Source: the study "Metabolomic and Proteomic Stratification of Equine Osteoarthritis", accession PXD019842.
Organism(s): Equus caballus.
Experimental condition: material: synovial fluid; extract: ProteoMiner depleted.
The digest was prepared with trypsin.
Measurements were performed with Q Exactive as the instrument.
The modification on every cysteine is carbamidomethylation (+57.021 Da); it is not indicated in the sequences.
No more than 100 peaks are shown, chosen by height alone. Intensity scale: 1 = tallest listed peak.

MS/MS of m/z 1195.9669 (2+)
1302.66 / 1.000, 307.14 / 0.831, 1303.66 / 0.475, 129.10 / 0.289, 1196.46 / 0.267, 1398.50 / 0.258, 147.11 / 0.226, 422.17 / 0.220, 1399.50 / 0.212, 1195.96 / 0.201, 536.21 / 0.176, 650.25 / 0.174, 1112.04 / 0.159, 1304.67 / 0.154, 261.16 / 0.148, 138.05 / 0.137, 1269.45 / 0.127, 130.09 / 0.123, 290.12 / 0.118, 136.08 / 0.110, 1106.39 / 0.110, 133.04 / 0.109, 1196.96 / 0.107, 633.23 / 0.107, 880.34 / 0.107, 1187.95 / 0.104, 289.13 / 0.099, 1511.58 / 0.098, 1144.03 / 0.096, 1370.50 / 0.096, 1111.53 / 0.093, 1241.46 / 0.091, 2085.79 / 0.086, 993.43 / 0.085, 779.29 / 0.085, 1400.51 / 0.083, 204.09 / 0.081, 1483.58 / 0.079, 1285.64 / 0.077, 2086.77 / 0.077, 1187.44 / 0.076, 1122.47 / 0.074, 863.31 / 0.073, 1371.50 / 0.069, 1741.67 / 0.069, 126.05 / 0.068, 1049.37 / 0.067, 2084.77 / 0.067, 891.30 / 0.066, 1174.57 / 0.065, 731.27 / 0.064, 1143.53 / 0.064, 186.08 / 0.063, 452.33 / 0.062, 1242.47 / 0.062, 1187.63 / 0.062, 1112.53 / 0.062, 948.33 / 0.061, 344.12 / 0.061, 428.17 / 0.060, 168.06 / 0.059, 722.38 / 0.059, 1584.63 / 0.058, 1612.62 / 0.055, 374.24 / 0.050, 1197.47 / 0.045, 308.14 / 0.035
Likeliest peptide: CQ[-17.0265]RESSCGTGYELTENNDCK
Probability: 70%
Precursor neutral mass: 2389.919 Da
Peak identities:
  129.10 y1-H2O
  130.09 y1-NH3
  133.04 a1
  136.08 imm. Y
  147.11 y1
  289.13 y2-H2O
  290.12 y2-NH3
  307.14 y2
  308.14 y2 isotope
  344.12 int(NND)
  422.17 y3
  428.17 b3
  536.21 y4
  633.23 y5-NH3
  650.25 y5
  731.27 b6
  779.29 y6
  863.31 y7-NH3
  880.34 y7
  891.30 b7
  948.33 b8
  993.43 y8
  1049.37 b9
  1106.39 b10
  1122.47 y9
  1187.44 prec-NH3++
  1187.95 prec-NH3++ isotope
  1195.96 prec++
  1196.46 prec++ isotope
  1196.96 prec++ 2nd isotope
  1197.47 prec++ 3rd isotope
  1241.46 a11
  1242.47 a11 isotope
  1269.45 b11
  1370.50 a12
  1371.50 a12 isotope
  1398.50 b12
  1399.50 b12 isotope
  1400.51 b12 2nd isotope
  1483.58 y13-NH3
  1511.58 b13
  1584.63 a14
  1612.62 b14
  1741.67 b15
  2084.77 b18